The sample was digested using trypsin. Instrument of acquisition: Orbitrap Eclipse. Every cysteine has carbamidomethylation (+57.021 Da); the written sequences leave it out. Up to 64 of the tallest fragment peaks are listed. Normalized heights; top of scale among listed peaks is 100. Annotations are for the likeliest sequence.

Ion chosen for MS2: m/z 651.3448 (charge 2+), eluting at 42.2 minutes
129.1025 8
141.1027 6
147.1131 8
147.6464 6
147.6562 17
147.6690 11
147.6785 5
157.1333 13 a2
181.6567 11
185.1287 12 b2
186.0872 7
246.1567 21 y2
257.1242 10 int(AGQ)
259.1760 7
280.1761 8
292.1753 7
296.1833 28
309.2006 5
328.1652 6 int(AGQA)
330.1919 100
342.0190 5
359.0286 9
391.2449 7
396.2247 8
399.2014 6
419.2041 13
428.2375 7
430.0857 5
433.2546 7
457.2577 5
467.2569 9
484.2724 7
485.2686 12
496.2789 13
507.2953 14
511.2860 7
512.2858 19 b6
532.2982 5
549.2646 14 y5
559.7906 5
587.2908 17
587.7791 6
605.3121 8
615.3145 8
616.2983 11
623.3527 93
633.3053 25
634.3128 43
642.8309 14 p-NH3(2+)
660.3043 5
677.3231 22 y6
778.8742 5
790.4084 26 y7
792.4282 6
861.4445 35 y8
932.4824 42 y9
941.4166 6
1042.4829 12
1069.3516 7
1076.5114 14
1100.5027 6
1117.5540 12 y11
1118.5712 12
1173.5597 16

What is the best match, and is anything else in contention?
LAGQAALQTSDAR
Confidence in the match: 99%